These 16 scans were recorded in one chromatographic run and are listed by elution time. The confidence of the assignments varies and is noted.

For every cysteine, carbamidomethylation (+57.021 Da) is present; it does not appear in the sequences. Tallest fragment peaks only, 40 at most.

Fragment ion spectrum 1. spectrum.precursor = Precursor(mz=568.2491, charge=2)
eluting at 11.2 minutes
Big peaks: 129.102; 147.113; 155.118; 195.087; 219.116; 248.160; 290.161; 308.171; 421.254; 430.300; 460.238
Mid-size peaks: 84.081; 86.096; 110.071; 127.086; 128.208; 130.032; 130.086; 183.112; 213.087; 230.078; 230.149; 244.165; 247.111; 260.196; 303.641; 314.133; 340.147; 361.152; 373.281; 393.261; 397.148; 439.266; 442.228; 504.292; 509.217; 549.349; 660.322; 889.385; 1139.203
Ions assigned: imm. K-17 (84.081), y1-18 (129.102), y1-17 (130.086), y1 (147.113), b2-64 (183.112), a2 (219.116), y2-18 (230.149), b2 (247.111), y2 (248.160), PDT internal (314.133), b3 (361.152), y4-18 (442.228), y4 (460.238), y6 (660.322), y8 (889.385)
Top candidate: M(ox)VNDAEPDTK
Estimated probability: 0.99
Modified residues: oxidation on M1; Bonds covered: 6 of 9

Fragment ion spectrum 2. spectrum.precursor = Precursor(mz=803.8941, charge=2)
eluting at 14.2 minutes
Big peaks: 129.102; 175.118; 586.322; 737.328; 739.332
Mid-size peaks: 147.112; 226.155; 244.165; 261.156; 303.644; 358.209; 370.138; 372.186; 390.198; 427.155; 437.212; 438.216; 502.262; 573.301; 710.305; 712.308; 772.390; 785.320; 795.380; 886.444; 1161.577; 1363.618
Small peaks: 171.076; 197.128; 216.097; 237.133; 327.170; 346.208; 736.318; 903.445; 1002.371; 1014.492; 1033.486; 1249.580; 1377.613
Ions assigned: y1-18 (129.102), y1 (147.112), y2-18 (226.155), y2 (244.165), y3 (358.209), y5 (502.262), y6 (573.301), y8 (772.390), prec-17^2 (795.380), y9 (886.444), y10 (1014.492), y11 (1161.577), b12 (1249.580), b13 (1363.618), y13 (1377.613)
Top candidate: KTESFQNAQAGSNPK
Estimated probability: 0.99
Modified residues: none; Bonds covered: 10 of 14

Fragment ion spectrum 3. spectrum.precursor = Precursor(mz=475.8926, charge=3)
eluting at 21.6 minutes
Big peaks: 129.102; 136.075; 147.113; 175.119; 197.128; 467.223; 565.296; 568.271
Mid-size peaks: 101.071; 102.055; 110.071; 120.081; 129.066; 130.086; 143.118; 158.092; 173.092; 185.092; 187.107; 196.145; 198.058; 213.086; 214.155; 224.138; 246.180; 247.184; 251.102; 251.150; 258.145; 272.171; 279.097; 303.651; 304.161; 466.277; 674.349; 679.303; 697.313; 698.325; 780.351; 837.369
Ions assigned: a1 (101.071), imm. E (102.055), imm. Y (136.075), y1-17 (158.092), y1 (175.119), a2 (214.155), b2-18 (224.138), y2 (304.161), y3 (467.223), b5-17 (565.296), y4 (568.271), y5-18 (679.303), y5 (697.313), y6-64 (780.351)
Top candidate: QIKPDM(ox)ETYER
Estimated probability: 0.99
Modified residues: oxidation on M6; Bonds covered: 5 of 10

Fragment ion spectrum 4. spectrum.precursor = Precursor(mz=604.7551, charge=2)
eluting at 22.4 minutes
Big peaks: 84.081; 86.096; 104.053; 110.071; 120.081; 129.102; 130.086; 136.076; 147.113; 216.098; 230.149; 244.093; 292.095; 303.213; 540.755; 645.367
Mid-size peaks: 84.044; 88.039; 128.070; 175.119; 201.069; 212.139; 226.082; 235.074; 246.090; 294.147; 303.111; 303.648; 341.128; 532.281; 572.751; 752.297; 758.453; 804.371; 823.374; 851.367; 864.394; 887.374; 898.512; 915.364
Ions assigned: imm. E-18 (84.044), imm. K-17 (84.081), a1 (88.039), imm. M (104.053), imm. F (120.081), y1-18 (129.102), y1-17 (130.086), imm. Y (136.076), y1 (147.113), y2-64 (230.149), y2 (294.147), b6 (752.297), b7-64 (851.367), a7 (887.374), b7 (915.364)
Top candidate: DREM(ox)FGYM(ox)K
Estimated probability: 0.90
Modified residues: oxidation on M4 and oxidation on M8; Bonds covered: 3 of 8
Likely also present: MNGM(ox)LLNDRK (2+), giving b2 (246.090), b3 (303.111), y2 (303.213), y4 (532.281), y5 (645.367), y6 (758.453)

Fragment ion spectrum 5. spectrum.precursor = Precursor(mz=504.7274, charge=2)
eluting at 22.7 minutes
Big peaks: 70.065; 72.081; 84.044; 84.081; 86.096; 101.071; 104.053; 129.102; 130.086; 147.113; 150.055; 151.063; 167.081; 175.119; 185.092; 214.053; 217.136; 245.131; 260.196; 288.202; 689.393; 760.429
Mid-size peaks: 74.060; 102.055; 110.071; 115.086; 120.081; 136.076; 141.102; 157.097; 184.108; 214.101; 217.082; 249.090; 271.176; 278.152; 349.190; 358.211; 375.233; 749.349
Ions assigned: imm. E-18 (84.044), imm. K-17 (84.081), a1 (101.071), imm. E (102.055), imm. M (104.053), y1-18 (129.102), y1-17 (130.086), y1 (147.113), y2 (278.152), y3 (349.190), y7 (749.349)
Top candidate: QMAAEEAMK
Estimated probability: 0.99
Modified residues: none; Bonds covered: 4 of 8

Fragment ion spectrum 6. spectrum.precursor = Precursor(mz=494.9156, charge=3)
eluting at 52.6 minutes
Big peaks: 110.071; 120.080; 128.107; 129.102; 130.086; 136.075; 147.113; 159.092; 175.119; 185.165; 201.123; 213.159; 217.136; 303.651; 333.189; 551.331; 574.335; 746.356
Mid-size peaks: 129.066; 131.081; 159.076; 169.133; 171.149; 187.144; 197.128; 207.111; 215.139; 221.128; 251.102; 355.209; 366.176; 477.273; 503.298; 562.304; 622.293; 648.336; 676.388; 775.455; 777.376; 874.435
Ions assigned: imm. H (110.071), y1-18 (129.102), y1-17 (130.086), y1 (147.113), imm. W (159.092), a2 (201.123), y2 (333.189), b3 (366.176), y4 (503.298), y5 (574.335), b6 (622.293)
Top candidate: DLHGQAESAAAVWK
Estimated probability: 0.90
Modified residues: none; Bonds covered: 6 of 13

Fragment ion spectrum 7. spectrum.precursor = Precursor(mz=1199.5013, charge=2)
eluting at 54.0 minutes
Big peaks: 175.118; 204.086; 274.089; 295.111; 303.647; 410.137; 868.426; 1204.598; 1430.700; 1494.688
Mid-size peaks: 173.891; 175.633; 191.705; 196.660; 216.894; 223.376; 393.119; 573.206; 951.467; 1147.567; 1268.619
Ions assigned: y1 (175.118), b2 (295.111), b3 (410.137), b4 (573.206), y8 (868.426), y9-64 (951.467), y12-64 (1204.598), y14-64 (1430.700), y14 (1494.688)
Top candidate: M(ox)FDYTDDPEGPVM(ox)PGSHSVER
Estimated probability: 0.90
Modified residues: oxidation on M1 and oxidation on M13; Bonds covered: 6 of 20

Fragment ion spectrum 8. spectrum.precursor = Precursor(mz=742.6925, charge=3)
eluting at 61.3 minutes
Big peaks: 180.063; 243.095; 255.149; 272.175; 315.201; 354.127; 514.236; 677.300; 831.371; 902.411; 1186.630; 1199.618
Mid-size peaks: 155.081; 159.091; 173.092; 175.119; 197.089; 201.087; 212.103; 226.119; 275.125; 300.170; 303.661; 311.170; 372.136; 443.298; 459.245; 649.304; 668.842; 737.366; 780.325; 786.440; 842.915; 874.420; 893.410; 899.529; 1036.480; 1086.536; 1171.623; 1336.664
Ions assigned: y1 (175.119), b8^2 (514.236), y10^2 (668.842), y8 (1086.536), y9 (1199.618), y10 (1336.664)
Top candidate: MRLESLCHLCLACLFFR
Estimated probability: 0.65
Other possibilities: AADNSHKGSLDADADMKRPAR (0.05)
The evidence is split between these peptides.
Likely also present: WLSAEIEDVKPAK (2+), giving b2 (300.170), y3 (315.201), y4 (443.298), y7 (786.440), y8 (899.529), y11 (1186.630)

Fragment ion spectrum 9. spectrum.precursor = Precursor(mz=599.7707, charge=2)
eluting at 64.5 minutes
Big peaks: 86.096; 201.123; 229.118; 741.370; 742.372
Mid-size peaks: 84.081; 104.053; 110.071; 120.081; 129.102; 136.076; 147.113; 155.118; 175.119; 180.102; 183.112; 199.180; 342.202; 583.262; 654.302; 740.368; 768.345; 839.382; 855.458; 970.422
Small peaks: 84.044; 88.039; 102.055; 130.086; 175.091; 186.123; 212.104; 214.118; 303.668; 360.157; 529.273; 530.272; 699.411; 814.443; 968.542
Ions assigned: imm. L/I (86.096), a1 (88.039), imm. M (104.053), imm. F (120.081), y1 (175.119), a2 (201.123), b2 (229.118), b3 (360.157), y4 (583.262), y5 (654.302), y6 (768.345), y7 (839.382), y8 (970.422)
Top candidate: DLMANATCFR
Estimated probability: 0.99
Modified residues: only the fixed ones; Bonds covered: 6 of 9

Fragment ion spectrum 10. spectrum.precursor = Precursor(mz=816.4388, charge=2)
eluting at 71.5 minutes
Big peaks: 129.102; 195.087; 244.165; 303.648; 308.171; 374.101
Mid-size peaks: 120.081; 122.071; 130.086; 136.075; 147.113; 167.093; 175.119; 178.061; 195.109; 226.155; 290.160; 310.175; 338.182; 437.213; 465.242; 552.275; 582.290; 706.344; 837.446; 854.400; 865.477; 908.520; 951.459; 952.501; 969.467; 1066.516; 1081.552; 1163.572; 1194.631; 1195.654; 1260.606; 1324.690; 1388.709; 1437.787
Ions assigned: y1-18 (129.102), y1-17 (130.086), y1 (147.113), a2 (167.093), b2 (195.087), y2-18 (226.155), y2 (244.165), b3-18 (290.160), b3 (308.171), LSH internal (338.182), b4 (437.213), HLVD internal (465.242), b7-18 (706.344), b8 (837.446), y8 (908.520), y11 (1195.654), y12 (1324.690), b13 (1388.709), y13 (1437.787)
Top candidate: GHLESSLLSHLVDPK
Estimated probability: 0.99
Modified residues: none; Bonds covered: 7 of 14

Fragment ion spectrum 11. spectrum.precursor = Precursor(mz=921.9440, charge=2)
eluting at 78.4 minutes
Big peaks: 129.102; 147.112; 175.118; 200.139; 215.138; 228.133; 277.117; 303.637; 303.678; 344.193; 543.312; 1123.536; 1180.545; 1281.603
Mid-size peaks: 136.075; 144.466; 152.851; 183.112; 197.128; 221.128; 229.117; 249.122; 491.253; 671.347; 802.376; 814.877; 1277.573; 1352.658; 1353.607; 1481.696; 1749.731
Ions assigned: imm. Y (136.075), y1 (175.118), b2-18 (197.128), b2 (215.138), TF-28 internal (221.128), TF internal (249.122), FE internal (277.117), b3-18 (344.193), b4 (491.253), y5 (671.347), y6 (802.376), y14^2 (814.877), y9 (1123.536), y10 (1180.545), y11 (1281.603), y12 (1352.658), y13 (1481.696)
Top candidate: LTFEATGPSHMSFYVR
Estimated probability: 0.99
Modified residues: none; Bonds covered: 9 of 15

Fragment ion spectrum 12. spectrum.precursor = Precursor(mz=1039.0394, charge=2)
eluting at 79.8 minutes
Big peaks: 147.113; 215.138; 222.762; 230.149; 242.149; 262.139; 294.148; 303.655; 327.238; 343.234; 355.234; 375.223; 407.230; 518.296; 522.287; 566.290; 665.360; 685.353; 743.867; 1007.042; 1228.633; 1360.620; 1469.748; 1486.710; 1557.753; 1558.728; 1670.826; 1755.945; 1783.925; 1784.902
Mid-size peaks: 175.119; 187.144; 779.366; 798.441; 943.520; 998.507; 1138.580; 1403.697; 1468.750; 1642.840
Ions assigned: y1 (147.113), a2 (187.144), b2 (215.138), y2-64 (230.149), y2 (294.148), y3-64 (343.234), y3 (407.230), b12^2 (743.867), prec-64^2 (1007.042), b10 (1228.633), b12 (1486.710), b13 (1557.753), a14 (1642.840), b14 (1670.826), b15 (1783.925)
Top candidate: TLQMLRENLEEEAIIM(ox)K
Estimated probability: 0.90
Modified residues: oxidation on M16; Bonds covered: 7 of 16

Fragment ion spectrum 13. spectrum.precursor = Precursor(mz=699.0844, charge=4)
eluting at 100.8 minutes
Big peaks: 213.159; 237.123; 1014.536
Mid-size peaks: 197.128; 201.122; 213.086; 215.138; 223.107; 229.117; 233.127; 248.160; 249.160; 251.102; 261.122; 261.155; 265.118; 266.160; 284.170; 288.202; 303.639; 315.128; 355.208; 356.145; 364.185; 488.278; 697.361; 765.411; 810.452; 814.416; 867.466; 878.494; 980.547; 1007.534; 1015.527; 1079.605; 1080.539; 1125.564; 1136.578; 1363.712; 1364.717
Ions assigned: b2 (213.159), y6^3 (233.127), y2-18 (266.160), y2 (284.170), y3 (355.208), y6 (697.361), y7 (810.452), y9 (1014.536), y10-17 (1125.564)
Top candidate: LVVEM(ox)GGRCEFEEVQGFLDQVAHK
Estimated probability: 0.90
Modified residues: oxidation on M5; Bonds covered: 6 of 23

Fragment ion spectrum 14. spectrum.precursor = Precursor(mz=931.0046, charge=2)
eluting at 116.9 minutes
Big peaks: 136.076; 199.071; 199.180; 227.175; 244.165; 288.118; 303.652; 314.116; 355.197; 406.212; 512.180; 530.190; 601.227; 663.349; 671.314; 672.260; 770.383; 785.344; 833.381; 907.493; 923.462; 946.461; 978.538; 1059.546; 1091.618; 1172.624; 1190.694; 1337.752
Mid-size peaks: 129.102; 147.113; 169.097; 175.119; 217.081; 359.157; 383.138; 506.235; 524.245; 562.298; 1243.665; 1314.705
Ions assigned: y1 (175.119), b5-18 (506.235), b5 (524.245), y5-17 (562.298), y6-17 (663.349), b6 (671.314), b7 (770.383), y9 (907.493), y10 (978.538), y11 (1091.618), y12 (1190.694), y13 (1337.752)
Top candidate: DALSHFVIAGAVTGSLFR
Estimated probability: 0.90
Modified residues: none; Bonds covered: 6 of 17

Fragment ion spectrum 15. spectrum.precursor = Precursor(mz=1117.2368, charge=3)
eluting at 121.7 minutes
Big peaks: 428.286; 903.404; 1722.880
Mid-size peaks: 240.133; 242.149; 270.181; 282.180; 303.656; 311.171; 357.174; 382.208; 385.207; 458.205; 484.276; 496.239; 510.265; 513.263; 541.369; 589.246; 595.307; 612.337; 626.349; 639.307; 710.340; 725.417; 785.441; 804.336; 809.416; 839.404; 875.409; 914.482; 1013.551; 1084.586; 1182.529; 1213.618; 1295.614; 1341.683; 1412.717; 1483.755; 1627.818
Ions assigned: PAA internal (240.133), b2 (242.149), VGL internal (270.181), PIA internal (282.180), PAAA internal (311.171), b3 (357.174), PAAAA internal (382.208), DVGL internal (385.207), y4 (428.286), b5-17 (496.239), PAAAAQ internal (510.265), b5 (513.263), y5 (541.369), PMGGVM(ox) internal (589.246), b6 (626.349), b7 (725.417), y7 (785.441), y8 (914.482), y9 (1013.551), y10 (1084.586), y11 (1213.618), y12 (1341.683), y13 (1412.717), y14 (1483.755), b17 (1627.818), y17 (1722.880)
Top candidate: IQDVGLVPMGGVM(ox)SGAVPAAAAQEAVEEDIPIAK
Estimated probability: 0.50
Other possibilities: IQDVGLVPM(ox)GGVMSGAVPAAAAQEAVEEDIPIAK (0.40)
Too few site-determining ions to place the modification firmly.

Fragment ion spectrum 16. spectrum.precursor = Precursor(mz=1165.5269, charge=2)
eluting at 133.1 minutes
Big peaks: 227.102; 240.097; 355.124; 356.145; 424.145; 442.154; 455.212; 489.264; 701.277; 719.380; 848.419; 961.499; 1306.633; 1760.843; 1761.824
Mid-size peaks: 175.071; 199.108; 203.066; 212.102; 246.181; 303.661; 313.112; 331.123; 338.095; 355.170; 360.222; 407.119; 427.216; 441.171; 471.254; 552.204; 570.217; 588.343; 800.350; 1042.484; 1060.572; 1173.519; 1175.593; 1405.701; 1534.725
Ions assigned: DS-28 internal (175.071), PE-28 internal (199.108), DS internal (203.066), a2 (212.102), PE internal (227.102), b2 (240.097), y2 (246.181), QDS-18 internal (313.112), QDS internal (331.123), b3-17 (338.095), b3 (355.124), PEE internal (356.145), y3 (360.222), b4-18 (424.145), b4 (442.154), PEEV internal (455.212), y4-18 (471.254), y4 (489.264), b5-18 (552.204), b5 (570.217), y5 (588.343), PEEVMD internal (701.277), y6 (719.380), y7 (848.419), y8 (961.499), y9 (1060.572), y10 (1175.593), y11 (1306.633), y12 (1405.701), y13 (1534.725), y15 (1760.843)
Top candidate: (pyro)-QQDSQPEEVMDVLEMVENVK
Estimated probability: 0.99
Modified residues: cyclisation to pyroglutamate on the N-terminus; Bonds covered: 16 of 19

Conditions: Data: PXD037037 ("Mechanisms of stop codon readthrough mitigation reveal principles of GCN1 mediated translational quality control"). The study covers Caenorhabditis elegans and Homo sapiens. Cleavage enzyme: trypsin. Instrument: Q Exactive HF (fragmentation by HCD).